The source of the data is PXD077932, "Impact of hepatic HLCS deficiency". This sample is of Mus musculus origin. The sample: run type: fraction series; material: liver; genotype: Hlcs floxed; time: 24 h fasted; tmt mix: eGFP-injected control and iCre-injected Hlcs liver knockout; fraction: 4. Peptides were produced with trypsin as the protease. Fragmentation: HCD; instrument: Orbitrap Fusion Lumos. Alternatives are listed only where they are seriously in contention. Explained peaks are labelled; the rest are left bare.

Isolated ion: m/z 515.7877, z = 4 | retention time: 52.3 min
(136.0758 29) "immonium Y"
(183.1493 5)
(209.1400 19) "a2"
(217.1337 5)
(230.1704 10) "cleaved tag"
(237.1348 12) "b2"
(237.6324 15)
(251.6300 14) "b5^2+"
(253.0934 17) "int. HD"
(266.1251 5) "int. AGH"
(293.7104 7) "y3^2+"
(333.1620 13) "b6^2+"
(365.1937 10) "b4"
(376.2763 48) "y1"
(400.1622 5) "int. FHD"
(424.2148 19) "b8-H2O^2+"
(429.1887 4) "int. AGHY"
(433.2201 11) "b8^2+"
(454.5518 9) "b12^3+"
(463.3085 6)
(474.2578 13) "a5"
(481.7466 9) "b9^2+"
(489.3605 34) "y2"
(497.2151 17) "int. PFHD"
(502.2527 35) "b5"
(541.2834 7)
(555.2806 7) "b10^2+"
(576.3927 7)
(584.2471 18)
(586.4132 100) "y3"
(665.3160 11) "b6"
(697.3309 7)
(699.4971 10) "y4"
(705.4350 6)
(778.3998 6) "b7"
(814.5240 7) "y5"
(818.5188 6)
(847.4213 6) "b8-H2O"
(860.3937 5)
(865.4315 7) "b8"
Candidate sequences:
1. HVAGHYISPFHDIPLK[TMT6plex] - 99%
Mods: a TMT 6/10/11-plex tag on K16 | Elemental formula: C95[13C]4H147N24[15N]O23 | Calculated monoisotopic mass: 2059.1206 Da | Intensity explained: 85% | Bond coverage: 13 of 15 | From protein: Inorganic pyrophosphatase 2, mitochondrial (Ppa2, Q91VM9) | Protein's organism: Mus musculus | Precursor neutral mass: 2059.122 Da | Residues whose order the peaks leave open: H1-V2, A3-G4